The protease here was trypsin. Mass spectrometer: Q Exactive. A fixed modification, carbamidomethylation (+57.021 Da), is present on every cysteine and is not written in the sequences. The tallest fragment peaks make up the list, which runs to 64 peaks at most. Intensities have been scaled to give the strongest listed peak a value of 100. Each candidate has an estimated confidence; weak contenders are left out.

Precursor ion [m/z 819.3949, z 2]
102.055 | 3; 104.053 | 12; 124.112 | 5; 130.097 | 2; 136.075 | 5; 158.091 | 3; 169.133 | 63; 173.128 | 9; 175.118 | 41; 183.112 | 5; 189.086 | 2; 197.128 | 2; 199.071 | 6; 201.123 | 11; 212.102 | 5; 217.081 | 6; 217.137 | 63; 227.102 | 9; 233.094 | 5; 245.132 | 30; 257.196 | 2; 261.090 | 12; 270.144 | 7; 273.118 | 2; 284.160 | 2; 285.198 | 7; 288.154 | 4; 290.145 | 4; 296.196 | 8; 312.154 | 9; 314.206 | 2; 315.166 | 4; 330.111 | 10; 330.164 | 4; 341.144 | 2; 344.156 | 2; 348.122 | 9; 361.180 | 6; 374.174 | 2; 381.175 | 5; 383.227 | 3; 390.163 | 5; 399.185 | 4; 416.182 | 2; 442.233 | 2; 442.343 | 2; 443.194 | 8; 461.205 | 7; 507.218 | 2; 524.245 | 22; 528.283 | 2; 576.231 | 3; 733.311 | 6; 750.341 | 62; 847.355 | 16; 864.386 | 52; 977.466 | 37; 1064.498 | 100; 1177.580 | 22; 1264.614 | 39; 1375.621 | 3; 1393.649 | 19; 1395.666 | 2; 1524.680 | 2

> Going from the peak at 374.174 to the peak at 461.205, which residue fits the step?
The observed gap, 87.031, agrees with the residue mass of serine (S), 87.032.

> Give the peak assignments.
E immonium = 102.06, M immonium = 104.05, Y immonium = 136.08, y1-NH3 = 158.09, int. SL-CO = 173.13, y1 = 175.12, int. SL-H2O = 183.11, int. ES-CO = 189.09, int. ES-H2O = 199.07, int. SL = 201.12, int. NP = 212.10, int. ES = 217.08, a2 = 217.14, int. PE = 227.10, int. ME-CO = 233.09, b2 = 245.13, int. ME = 261.09, int. SLS-H2O = 270.14, y2-NH3 = 273.12, int. SLS = 288.15, y2 = 290.15, int. LSI-H2O = 296.20, int. ESL-H2O = 312.15, int. LSI = 314.21, int. SIN = 315.17, int. MES-H2O = 330.11, int. ESL = 330.16, int. NPE = 341.14, y3-NH3 = 344.16, int. MES = 348.12, y3 = 361.18, b3 = 374.17, int. PEY = 390.16, b4-H2O = 443.19, b4 = 461.21, y4-NH3 = 507.22, y4 = 524.25, int. PEYAD = 576.23, y6-NH3 = 733.31, y6 = 750.34, y7-NH3 = 847.36, y7 = 864.39, y8 = 977.47, y9 = 1064.50, y10 = 1177.58, y11 = 1264.61, y12 = 1393.65

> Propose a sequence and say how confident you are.
LMESLSINPEYADR (confident, 99%)

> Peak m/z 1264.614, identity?
You are looking at y11 at m/z 1264.614, which corresponds to the last 11 residues (SLSINPEYADR), charge 1+.

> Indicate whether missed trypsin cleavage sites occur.
Count: 0.